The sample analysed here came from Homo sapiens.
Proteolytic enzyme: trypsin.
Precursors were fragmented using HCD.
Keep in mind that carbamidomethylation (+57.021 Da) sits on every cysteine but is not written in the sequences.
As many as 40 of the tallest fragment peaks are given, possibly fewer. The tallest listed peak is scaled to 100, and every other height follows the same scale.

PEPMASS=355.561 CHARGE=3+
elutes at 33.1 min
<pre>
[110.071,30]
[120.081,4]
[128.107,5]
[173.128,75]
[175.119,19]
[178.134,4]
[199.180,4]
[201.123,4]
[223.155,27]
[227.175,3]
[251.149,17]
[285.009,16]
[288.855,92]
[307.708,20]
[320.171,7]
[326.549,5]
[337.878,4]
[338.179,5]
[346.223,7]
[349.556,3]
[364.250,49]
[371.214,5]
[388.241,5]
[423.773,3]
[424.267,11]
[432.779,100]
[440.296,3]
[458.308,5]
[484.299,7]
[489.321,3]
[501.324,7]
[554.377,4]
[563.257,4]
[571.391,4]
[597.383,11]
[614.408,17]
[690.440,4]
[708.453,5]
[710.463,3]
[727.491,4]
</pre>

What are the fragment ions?
175.119 → y1 +R
388.241 → y3 +GR
501.324 → y4 +L
614.408 → y5 +L
307.708 → y5++
727.491 → y6 +I
364.250 → y6++
432.779 → y7++ +H
288.855 → y7+++
489.321 → y8++ +I
326.549 → y8+++
201.123 → b2 +SI
338.179 → b3 +H
371.214 → y3-NH3
484.299 → y4-NH3
597.383 → y5-NH3
710.463 → y6-NH3
424.267 → y7-NH3++
320.171 → b3-H2O
173.128 → a2
349.556 → precursor-H2O+++
199.180 → int IL-CO
223.155 → int IH-CO
227.175 → int IL
251.149 → int IH
440.296 → int LLGR
110.071 → H immonium

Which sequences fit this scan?
1) SIHILLGRR (prob. 99%)